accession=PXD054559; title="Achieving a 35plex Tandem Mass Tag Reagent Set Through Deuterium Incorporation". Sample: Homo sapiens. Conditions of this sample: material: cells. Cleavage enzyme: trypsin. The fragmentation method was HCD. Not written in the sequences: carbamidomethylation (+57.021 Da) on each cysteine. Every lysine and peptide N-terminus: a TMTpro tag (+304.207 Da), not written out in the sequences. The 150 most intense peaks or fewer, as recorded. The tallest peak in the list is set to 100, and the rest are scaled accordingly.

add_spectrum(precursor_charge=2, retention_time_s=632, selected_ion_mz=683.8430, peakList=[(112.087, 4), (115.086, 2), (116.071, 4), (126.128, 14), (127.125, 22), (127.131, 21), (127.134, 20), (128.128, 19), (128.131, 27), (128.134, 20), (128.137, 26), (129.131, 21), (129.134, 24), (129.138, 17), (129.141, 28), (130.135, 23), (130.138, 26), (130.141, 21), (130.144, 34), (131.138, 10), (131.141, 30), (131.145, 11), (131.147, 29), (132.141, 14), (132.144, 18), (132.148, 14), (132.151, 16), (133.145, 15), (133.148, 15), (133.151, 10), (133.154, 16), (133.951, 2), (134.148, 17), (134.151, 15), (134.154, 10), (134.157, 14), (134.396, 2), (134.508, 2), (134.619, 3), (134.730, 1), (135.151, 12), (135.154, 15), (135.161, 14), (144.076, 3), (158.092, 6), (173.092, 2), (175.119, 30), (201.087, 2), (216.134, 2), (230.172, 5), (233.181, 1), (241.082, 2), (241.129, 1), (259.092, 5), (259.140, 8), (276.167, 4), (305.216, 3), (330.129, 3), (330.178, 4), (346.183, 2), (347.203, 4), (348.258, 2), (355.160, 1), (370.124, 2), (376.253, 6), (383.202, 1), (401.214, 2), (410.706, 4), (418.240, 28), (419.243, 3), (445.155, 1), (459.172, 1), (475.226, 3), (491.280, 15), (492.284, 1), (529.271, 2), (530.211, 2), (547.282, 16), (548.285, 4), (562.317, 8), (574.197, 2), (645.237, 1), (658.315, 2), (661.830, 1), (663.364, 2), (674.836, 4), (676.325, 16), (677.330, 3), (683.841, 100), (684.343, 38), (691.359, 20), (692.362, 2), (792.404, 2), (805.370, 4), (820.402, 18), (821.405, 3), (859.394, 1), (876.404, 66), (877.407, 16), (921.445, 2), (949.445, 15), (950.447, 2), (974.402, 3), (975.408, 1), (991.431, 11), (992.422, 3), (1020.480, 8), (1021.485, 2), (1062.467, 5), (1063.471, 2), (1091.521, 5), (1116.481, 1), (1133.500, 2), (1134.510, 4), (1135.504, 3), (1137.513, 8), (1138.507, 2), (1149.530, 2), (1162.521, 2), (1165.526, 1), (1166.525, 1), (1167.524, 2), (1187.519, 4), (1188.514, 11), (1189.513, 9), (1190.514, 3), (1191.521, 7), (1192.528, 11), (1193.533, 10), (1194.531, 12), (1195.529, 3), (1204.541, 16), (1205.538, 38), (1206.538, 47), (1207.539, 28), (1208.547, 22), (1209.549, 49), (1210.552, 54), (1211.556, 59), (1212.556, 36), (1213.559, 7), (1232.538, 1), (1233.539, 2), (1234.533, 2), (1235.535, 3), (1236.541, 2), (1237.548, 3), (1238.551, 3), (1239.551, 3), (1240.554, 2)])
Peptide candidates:
- ADAEEEAATR	firm
Theoretical neutral mass: 1365.6697 Da
Precursor error: +1.3 ppm
Matched intensity: 69%
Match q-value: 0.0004
Source protein: Cytoplasmic dynein 1 intermediate chain 2 (DYNC1I2, Q13409)
Position in protein: 626-635
Protein's organism: Homo sapiens
Measured neutral mass: 1365.671 Da
Peak labels: precursor++ = 683.841; y_8+ = 876.404; precursor++ 13C = 684.343; tag reporter = 130.144; tag reporter = 131.141; y_1+ = 175.119; tag reporter = 131.147; y_4+ = 418.240; tag reporter = 129.141; tag reporter = 128.131; tag reporter = 130.138; tag reporter = 128.137; tag reporter = 129.134; tag reporter = 130.135; tag reporter = 127.125; tag reporter = 129.131; tag reporter = 130.141; tag reporter = 127.131; b_4+ = 691.359; tag reporter = 128.134; tag reporter = 127.134; tag reporter = 128.128; tag reporter = 132.144; b_5+ = 820.402; tag reporter = 129.138; tag reporter = 134.148; y_6+ = 676.325; y_8+ 13C = 877.407; tag reporter = 132.151; tag reporter = 133.154; y_5+ = 547.282; tag reporter = 133.148; tag reporter = 133.145; tag reporter = 134.151; b_6+ = 949.445; tag reporter = 135.154; b_2+ = 491.280; tag reporter = 126.128; tag reporter = 135.161; tag reporter = 132.141; tag reporter = 134.157; tag reporter = 132.148; tag reporter = 135.151; y_9+ = 991.431; tag reporter = 131.145; tag reporter = 131.138; tag reporter = 134.154; tag reporter = 133.151; y_2-NH3+ = 259.140; b_7+ = 1020.480; b_3+ = 562.317; y_1-NH3+ = 158.092; b_1+ = 376.253; int(EE) = 259.092; b_8+ = 1091.521; y_3+ = 347.203; y_2+ = 276.167; imm(R-NH3) = 112.087; precursor-H2O++ = 674.836; y_7+ = 805.370; y_3-NH3+ = 330.178; y_5+ 13C = 548.285; y_6+ 13C = 677.330; y_9-NH3+ = 974.402; b_5+ 13C = 821.405; cleaved tag = 305.216; y_4+ 13C = 419.243; int(AEE) = 330.129; a_6+ = 921.445; b_6+ 13C = 950.447; int(EE-H2O) = 241.082; y_5-H2O+ = 529.271; a_1+ = 348.258; int(AT) = 173.092; b_7+ 13C = 1021.485; y_4-NH3+ = 401.214; int(AE) = 201.087; b_4+ 13C = 692.362; a_5+ = 792.404; y_6-H2O+ = 658.315; a_4+ = 663.364; int(DAEE) = 445.155; int(AEEE) = 459.172; y_9-NH3+ 13C = 975.408; b_2+ 13C = 492.284